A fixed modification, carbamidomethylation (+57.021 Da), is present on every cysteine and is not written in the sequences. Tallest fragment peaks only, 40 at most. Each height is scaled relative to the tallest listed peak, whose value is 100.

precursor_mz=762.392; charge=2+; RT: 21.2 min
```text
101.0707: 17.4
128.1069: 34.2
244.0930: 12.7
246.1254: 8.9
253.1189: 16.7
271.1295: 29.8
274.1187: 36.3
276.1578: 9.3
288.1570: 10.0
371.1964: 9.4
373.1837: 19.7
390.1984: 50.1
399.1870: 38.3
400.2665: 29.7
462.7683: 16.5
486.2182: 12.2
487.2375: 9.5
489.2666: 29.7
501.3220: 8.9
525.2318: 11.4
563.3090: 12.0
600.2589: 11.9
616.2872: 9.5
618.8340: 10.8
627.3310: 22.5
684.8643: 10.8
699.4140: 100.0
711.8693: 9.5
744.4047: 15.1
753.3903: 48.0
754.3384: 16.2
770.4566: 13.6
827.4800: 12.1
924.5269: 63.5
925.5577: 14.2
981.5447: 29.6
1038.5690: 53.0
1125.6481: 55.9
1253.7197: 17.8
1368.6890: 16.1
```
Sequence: [+42.0106]-LDQSGGPGAPTTPRK (prob. 0.99)
Bond coverage: 11 of 14
Species: Homo sapiens
Precursor neutral mass: 1522.769 Da
Fragment assignments: y6 699.41, y9 924.53, y11 1038.57, precursor-H2O²⁺ 753.39, b3 399.19, a1 128.11, b2 271.13, y3 400.27, y10 981.54, y13²⁺ 627.33, immonium Q 101.07, b2-H2O 253.12, y9²⁺ 462.77, b8 754.34, y14 1368.69, y7 770.46, int(DQ) 244.09, b4 486.22, y8 827.48, y12²⁺ 563.31, b6 600.26, b5-H2O 525.23, a3 371.20, y4 501.32

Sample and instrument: The sample was sourced from Homo sapiens. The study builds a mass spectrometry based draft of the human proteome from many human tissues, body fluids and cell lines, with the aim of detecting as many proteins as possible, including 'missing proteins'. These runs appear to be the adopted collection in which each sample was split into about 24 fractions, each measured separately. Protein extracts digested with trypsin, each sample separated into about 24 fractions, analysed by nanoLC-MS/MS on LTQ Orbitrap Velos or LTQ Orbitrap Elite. Fragmentation | HCD.